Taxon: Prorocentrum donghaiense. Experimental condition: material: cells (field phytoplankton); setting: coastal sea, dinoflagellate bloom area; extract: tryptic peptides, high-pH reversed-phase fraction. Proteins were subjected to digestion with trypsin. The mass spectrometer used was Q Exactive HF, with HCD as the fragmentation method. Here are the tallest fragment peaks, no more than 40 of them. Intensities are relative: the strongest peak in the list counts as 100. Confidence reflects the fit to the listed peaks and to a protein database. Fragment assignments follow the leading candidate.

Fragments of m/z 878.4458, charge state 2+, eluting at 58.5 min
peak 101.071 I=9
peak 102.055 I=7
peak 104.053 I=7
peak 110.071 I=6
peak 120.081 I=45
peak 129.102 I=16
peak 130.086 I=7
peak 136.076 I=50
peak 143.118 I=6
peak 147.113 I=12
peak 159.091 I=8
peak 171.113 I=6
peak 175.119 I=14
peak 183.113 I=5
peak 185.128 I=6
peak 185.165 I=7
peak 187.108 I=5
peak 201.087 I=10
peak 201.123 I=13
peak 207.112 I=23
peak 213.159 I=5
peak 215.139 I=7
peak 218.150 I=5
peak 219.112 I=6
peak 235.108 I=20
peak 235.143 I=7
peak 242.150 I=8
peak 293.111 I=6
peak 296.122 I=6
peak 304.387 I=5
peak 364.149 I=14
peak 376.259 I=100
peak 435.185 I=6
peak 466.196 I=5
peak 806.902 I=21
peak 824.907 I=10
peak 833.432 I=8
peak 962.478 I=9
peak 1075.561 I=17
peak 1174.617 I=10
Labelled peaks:
- 147.113: y1 +K
- 218.150: y2 +A
- 833.432: y8
- 962.478: y9 +E
- 1075.561: y10 +I
- 1174.617: y11 +V
- 235.108: b2 +AY
- 364.149: b3 +E
- 435.185: b4 +A
- 129.102: y1-H2O
- 130.086: y1-NH3
- 201.123: y2-NH3
- 207.112: a2
- 185.165: int. VI-CO
- 201.087: int. EA
- 213.159: int. VI
- 219.112: int. AF
- 293.111: int. YE
- 102.055: E immonium
- 120.081: F immonium
- 136.076: Y immonium
Candidate: AYEAFVIETNASIEAK, probability 99%
Precursor mass error: +2.5 ppm | Cleavages seen: 9 of 15 | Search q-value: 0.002